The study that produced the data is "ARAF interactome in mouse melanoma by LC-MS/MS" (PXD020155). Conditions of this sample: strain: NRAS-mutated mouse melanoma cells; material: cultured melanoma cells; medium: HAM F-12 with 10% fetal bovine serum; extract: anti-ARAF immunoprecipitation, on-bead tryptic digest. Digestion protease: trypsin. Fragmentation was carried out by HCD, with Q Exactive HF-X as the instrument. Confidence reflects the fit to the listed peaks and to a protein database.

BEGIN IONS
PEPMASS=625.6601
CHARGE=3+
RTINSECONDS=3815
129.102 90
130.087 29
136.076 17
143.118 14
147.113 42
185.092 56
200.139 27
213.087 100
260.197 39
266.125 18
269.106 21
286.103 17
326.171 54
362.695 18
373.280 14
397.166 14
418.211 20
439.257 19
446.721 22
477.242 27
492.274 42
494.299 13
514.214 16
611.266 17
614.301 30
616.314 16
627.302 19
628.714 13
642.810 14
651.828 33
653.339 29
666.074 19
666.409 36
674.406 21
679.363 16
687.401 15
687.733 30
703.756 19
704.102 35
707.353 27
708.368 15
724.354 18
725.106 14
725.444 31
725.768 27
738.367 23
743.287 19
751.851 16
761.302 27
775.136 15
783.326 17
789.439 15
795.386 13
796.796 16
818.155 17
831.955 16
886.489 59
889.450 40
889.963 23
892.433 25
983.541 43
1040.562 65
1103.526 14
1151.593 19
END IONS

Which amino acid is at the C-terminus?
K = lysine.

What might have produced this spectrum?
#1 PDLLMHQGPPDTAEIIK (prob. 99%)

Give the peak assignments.
b2+ 213.087, y1-H2O+ 129.102, y10+ 1040.562, y8+ 886.489, a2+ 185.092, b3+ 326.171, y9+ 983.541, y9++ 492.274, y1+ 147.113, y2+ 260.197, y1-NH3+ 130.087, y12++ 653.339, b6+ 707.353, b8+ 892.433, b8++ 446.721, y6+ 674.406, internal MH 269.106, b7++ 418.211, internal PDTAEI 627.302, y11-NH3+ 1151.593, b4+ 439.257, internal HQ 266.125, internal PPDTAE 611.266, b14++ 751.851, y15++ 831.955, internal PDTAE 514.214, a6+ 679.363, y7+ 789.439, y3+ 373.280, b12-H2O++ 642.810, internal MHQ 397.166

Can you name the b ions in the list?
b2, b3, b4, b6, b7, b8 and b14.

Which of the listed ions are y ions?
y1, y2, y3, y6, y7, y8, y9, y10, y12 and y15.

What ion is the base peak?
The ion b2+ gives the peak at m/z 213.087; it corresponds to the first 2 residues (PD), charge 1+.